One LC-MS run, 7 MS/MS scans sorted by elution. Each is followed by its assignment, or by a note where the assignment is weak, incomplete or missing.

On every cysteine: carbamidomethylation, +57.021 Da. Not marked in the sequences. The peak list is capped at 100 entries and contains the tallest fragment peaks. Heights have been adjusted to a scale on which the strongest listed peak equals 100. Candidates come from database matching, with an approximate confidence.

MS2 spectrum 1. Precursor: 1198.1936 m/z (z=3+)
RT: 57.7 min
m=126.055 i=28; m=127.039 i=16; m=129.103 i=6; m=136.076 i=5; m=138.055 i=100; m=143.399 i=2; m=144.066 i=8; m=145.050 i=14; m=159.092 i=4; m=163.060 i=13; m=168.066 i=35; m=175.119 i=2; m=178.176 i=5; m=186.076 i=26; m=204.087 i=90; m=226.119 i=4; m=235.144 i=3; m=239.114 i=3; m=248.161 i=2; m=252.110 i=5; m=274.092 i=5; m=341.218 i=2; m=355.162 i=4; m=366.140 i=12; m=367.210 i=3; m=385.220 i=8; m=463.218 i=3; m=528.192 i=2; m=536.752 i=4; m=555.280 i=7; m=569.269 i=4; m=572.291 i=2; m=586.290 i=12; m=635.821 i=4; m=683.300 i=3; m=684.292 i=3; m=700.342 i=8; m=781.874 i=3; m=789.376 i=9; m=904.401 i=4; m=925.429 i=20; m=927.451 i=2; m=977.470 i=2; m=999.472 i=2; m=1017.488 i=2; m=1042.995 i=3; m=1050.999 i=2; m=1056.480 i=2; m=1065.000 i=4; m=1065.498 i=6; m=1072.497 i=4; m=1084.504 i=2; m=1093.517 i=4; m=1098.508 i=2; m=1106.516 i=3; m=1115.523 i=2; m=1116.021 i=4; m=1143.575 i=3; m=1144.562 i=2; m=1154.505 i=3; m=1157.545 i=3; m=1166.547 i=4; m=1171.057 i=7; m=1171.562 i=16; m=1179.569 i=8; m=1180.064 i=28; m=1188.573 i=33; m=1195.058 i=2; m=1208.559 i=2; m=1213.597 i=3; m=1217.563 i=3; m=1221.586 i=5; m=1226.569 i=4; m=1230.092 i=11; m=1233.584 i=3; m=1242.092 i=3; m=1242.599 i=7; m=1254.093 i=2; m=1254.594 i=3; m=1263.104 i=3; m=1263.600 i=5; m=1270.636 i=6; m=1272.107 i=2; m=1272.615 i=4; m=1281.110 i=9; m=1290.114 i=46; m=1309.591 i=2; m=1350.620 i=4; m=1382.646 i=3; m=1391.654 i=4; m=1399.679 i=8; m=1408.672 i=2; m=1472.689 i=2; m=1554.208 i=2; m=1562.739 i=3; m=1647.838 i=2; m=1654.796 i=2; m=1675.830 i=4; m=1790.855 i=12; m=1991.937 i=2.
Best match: HNFRPGTDFVVEYIDSN(HexNAc2Hex5)HTK (0.90)
Theoretical neutral mass: 3591.5523 Da; Matched intensity: 62%; From protein: Neurofascin (Nfasc, Q810U3); Species: Mus musculus; Order not fixed by the main ion series: H1-N2, F3-R4, P5-D8, S16-N17
Annotated peaks:
- 138.055: HexNAc fragment oxonium
- 204.087: HexNAc oxonium
- 1290.114: Y1^2
- 168.066: HexNAc-2H2O oxonium
- 186.076: HexNAc-H2O oxonium
- 925.429: b8
- 1171.562: b10
- 586.290: y5
- 1790.855: b15
- 366.140: HexHexNAc oxonium
- 144.066: HexNAc fragment oxonium
- 1399.679: b12
- 700.342: b12^2
- 385.220: y3
- 555.280: b4
- 129.103: y1-H2O
- 1270.636: b11
- 1065.498: b18^2 M+1
- 136.076: Imm-Y
- 252.110: b2
- 536.752: b9^2
- 1391.654: Y2^2
- 635.821: b11^2
- 1072.497: b9
- 1675.830: b14
- 1116.021: b19^2 M+1
- 569.269: y5-NH3
- 1065.000: b18^2
- 463.218: b8^2
- 1562.739: b13
- 1106.516: y9
- 367.210: y3-H2O
- 781.874: b13^2
- 1143.575: a10
- 684.292: y6-NH3
- 1382.646: b12-NH3
- 239.114: int HT
- 1647.838: a14
- 1115.523: b19^2
- 1991.937: b17
- 528.192: Hex2HexNAc oxonium
- 977.470: y8
- 1056.480: b18-NH3^2
- 1472.689: Y3^2
- 248.161: y2

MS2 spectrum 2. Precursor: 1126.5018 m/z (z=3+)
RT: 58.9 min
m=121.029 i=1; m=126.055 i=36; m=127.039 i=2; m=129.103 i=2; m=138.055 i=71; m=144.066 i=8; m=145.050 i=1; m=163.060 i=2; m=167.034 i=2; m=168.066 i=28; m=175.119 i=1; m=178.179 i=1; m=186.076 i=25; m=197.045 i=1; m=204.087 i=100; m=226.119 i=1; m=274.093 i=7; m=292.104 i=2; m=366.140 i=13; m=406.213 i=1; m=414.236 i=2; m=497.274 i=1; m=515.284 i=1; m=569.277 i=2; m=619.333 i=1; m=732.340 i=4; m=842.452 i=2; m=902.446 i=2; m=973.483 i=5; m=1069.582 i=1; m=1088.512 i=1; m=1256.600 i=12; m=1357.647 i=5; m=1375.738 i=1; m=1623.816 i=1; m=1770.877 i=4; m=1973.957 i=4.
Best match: ISNVTPADAGIYYCVK carrying about 1607 Da of N-glycan of unsettled composition (0.90)
Annotated peaks:
- 204.087: HexNAc oxonium
- 138.055: HexNAc fragment oxonium
- 168.066: HexNAc-2H2O oxonium
- 186.076: HexNAc-H2O oxonium
- 366.140: HexHexNAc oxonium
- 1256.600: y11
- 144.066: HexNAc fragment oxonium
- 1357.647: y12
- 973.483: y8
- 1973.957: Y1
- 1770.877: Y0
- 732.340: y5
- 902.446: y7
- 129.103: y1-H2O
- 569.277: y4
- 414.236: b4
- 1088.512: y9
- 497.274: b5-H2O
- 406.213: y3
- 515.284: b5

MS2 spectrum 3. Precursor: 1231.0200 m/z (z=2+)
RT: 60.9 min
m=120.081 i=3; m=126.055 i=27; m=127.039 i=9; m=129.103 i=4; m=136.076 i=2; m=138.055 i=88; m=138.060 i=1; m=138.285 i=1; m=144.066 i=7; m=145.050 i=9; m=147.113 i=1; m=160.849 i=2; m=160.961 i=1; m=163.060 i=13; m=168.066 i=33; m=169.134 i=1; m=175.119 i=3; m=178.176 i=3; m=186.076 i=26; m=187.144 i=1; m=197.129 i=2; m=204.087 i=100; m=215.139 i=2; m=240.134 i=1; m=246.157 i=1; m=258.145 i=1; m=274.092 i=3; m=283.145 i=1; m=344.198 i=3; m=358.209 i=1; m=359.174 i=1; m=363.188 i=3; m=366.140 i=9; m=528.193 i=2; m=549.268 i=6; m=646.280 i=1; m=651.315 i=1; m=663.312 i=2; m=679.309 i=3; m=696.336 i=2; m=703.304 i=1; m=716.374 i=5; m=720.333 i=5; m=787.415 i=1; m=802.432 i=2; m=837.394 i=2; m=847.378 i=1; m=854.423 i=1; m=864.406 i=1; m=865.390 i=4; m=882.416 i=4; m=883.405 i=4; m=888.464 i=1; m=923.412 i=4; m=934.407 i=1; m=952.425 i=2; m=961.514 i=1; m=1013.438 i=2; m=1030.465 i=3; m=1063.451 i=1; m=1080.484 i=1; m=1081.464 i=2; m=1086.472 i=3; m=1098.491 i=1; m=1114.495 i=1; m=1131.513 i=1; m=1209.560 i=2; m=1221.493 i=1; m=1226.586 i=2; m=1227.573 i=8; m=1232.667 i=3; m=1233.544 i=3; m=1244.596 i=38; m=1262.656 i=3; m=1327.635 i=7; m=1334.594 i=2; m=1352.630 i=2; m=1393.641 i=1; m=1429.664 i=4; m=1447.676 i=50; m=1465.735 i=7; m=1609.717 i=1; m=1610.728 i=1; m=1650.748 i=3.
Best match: LTFYGN(HexNAc2Hex5)WSEK (0.90)
Theoretical neutral mass: 2460.0102 Da; Matched intensity: 73%; Order not fixed by the main ion series: F3-Y4, S8-E9
Annotated peaks:
- 204.087: HexNAc oxonium
- 138.055: HexNAc fragment oxonium
- 1447.676: Y1
- 1244.596: Y0
- 168.066: HexNAc-2H2O oxonium
- 186.076: HexNAc-H2O oxonium
- 366.140: HexHexNAc oxonium
- 144.066: HexNAc fragment oxonium
- 549.268: y4
- 720.333: y6
- 865.390: b7-NH3
- 882.416: b7
- 129.103: y1-H2O
- 120.081: Imm-F
- 1030.465: y8
- 344.198: b3-H2O
- 1650.748: Y2
- 363.188: y3
- 679.309: b6-NH3
- 952.425: b8-NH3
- 136.076: Imm-Y
- 663.312: y5
- 1081.464: b9-NH3
- 528.193: Hex2HexNAc oxonium
- 1013.438: y8-NH3
- 197.129: b2-H2O
- 215.139: b2
- 696.336: b6
- 147.113: y1
- 703.304: y6-NH3
- 1080.484: b9-H2O
- 864.406: b7-H2O
- 1098.491: b9
- 187.144: a2
- 646.280: y5-NH3
- 1114.495: y9-NH3
- 1131.513: y9
- 854.423: a7
- 258.145: y2-H2O

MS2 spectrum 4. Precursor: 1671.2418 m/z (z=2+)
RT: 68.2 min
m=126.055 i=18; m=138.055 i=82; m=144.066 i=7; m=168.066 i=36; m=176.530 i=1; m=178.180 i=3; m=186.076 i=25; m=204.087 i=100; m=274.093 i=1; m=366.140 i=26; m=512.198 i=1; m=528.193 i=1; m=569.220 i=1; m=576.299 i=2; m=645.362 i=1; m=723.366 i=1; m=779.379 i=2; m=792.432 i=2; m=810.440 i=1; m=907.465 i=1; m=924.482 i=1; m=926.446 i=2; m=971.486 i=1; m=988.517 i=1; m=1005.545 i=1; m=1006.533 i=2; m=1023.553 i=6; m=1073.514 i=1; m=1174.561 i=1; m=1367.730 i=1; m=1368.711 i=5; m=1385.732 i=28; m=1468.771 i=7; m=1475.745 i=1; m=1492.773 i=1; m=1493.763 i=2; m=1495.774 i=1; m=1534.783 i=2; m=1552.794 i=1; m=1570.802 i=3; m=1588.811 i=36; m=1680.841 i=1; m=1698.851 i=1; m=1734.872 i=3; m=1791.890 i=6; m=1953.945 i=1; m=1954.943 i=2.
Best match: LSTLTFFNVSEK carrying about 1956 Da of N-glycan of unsettled composition (0.90)
Annotated peaks:
- 204.087: HexNAc oxonium
- 138.055: HexNAc fragment oxonium
- 168.066: HexNAc-2H2O oxonium
- 1588.811: Y1
- 1385.732: Y0
- 366.140: HexHexNAc oxonium
- 186.076: HexNAc-H2O oxonium
- 144.066: HexNAc fragment oxonium
- 1023.553: b9
- 1791.890: Y2
- 1734.872: Y1+Fuc
- 1006.533: b9-NH3
- 576.299: y5
- 792.432: b7-H2O
- 1954.943: Y3 M+1
- 645.362: b6-H2O
- 924.482: b8
- 1005.545: b9-H2O
- 723.366: y6
- 512.198: HexHexNAcFuc oxonium
- 907.465: b8-NH3
- 971.486: y8
- 810.440: b7
- 1953.945: Y3
- 528.193: Hex2HexNAc oxonium

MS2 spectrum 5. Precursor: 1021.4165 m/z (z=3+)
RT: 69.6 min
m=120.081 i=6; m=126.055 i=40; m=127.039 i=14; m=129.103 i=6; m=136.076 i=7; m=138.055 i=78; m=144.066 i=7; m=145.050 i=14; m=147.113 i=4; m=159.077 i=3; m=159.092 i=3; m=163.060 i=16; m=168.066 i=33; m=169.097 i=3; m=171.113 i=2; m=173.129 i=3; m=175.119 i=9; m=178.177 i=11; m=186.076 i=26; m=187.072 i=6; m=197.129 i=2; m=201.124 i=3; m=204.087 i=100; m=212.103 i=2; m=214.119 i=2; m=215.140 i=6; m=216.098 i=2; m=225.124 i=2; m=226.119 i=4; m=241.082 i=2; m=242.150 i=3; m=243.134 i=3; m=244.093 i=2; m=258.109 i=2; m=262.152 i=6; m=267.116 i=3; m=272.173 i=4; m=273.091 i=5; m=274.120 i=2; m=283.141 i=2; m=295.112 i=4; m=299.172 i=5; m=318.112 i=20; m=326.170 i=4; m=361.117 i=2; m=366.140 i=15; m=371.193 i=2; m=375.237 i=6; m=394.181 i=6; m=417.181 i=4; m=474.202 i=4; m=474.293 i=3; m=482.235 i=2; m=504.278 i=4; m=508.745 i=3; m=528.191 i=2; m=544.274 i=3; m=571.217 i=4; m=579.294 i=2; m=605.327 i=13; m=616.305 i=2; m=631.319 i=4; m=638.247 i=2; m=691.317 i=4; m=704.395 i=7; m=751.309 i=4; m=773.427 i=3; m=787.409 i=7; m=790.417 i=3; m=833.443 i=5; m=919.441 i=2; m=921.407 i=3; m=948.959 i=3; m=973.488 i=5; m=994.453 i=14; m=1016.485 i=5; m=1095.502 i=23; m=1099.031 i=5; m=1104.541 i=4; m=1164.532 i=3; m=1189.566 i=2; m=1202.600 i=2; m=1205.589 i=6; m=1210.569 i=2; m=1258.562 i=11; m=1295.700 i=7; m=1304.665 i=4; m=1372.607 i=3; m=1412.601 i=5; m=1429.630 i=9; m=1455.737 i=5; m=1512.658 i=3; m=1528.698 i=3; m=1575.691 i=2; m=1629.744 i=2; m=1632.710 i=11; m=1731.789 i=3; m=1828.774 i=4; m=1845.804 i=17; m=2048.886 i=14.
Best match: no confident match

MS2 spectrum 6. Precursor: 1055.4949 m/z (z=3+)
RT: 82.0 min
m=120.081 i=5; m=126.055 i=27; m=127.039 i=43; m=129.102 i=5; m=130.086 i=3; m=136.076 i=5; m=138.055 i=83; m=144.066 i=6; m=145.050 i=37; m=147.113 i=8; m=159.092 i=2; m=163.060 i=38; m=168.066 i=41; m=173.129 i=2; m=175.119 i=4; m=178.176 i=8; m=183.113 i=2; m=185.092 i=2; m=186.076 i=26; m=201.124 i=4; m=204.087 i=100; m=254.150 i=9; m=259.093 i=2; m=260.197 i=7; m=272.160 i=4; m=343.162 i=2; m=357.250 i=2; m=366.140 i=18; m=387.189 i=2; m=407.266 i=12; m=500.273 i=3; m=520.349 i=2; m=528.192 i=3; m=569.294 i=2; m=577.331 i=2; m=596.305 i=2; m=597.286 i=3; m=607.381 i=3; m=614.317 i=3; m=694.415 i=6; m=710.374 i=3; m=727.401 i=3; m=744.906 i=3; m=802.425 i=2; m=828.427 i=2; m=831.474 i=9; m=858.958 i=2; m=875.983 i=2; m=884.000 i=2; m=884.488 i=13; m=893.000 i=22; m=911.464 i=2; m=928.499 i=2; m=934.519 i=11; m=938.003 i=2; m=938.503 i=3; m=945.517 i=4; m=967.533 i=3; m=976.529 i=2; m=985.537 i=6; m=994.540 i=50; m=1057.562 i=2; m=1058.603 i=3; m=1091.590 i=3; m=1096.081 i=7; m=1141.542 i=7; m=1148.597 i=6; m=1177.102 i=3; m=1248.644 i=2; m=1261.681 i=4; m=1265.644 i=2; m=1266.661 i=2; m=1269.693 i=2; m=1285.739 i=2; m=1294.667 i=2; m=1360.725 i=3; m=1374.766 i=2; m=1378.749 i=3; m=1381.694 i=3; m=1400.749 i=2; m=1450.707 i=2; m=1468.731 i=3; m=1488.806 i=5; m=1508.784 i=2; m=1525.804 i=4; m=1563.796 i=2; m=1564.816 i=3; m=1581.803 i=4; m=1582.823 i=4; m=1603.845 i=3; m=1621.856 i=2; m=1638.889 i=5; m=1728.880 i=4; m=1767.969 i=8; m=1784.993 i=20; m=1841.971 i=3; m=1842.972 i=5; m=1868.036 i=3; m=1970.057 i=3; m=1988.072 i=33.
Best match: LSALDNLLN(HexNAc2Hex6)HSSIFLK as its M+1 isotope (0.90)
Theoretical neutral mass: 3162.4589 Da; Matched intensity: 64%; From protein: Hypoxia up-regulated protein 1 (Hyou1, Q9JKR6); Species: Mus musculus; Order not fixed by the main ion series: L1-S2
Annotated peaks:
- 204.087: HexNAc oxonium
- 138.055: HexNAc fragment oxonium
- 994.540: Y1^2
- 168.066: HexNAc-2H2O oxonium
- 1988.072: Y1
- 186.076: HexNAc-H2O oxonium
- 893.000: Y0^2
- 1784.993: Y0
- 366.140: HexHexNAc oxonium
- 407.266: y3
- 831.474: y7
- 254.150: b3-H2O
- 147.113: y1
- 1096.081: Y2^2
- 260.197: y2
- 694.415: y6
- 144.066: HexNAc fragment oxonium
- 120.081: Imm-F
- 129.102: y1-H2O
- 1638.889: b15
- 945.517: y8
- 1525.804: b14
- 201.124: b2
- 272.160: b3
- 727.401: b7
- 597.286: b6-NH3
- 607.381: y5
- 1058.603: y9
- 130.086: y1-NH3
- 1091.590: b10
- 528.192: Hex2HexNAc oxonium
- 500.273: b5
- 710.374: b7-NH3
- 614.317: b6
- 1360.725: b13-H2O
- 1177.102: Y3^2
- 183.113: b2-H2O
- 173.129: a2
- 520.349: y4
- 1285.739: y11
- 1508.784: b14-NH3
- 343.162: int LDN
- 1265.644: b12
- 387.189: int SALD
- 596.305: b6-H2O
- 1400.749: y12
- 1621.856: b15-NH3
- 928.499: y8-NH3

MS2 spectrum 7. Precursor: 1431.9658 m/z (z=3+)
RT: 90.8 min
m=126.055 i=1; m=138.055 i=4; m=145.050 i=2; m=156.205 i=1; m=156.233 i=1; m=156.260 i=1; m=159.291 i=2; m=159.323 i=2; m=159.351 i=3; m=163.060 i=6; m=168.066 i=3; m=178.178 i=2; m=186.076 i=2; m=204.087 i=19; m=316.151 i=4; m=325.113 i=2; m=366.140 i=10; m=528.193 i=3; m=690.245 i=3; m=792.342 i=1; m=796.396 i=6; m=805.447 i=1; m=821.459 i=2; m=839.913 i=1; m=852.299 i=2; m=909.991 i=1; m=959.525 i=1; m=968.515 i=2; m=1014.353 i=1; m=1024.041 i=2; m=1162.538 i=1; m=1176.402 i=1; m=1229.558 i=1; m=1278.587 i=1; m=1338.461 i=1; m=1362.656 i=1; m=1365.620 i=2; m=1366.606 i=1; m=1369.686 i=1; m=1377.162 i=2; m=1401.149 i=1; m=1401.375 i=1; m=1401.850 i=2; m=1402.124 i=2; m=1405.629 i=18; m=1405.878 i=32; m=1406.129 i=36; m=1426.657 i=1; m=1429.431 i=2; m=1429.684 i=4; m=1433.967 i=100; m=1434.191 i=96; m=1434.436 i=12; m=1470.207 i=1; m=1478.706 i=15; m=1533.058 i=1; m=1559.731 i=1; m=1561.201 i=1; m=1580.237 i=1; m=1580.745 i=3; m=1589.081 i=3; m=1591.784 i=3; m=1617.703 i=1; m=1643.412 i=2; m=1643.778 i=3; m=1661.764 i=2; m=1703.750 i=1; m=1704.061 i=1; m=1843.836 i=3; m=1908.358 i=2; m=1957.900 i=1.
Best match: no peptide assigned

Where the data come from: Protease: trypsin. Run on Orbitrap Fusion Lumos, fragmented with HCD.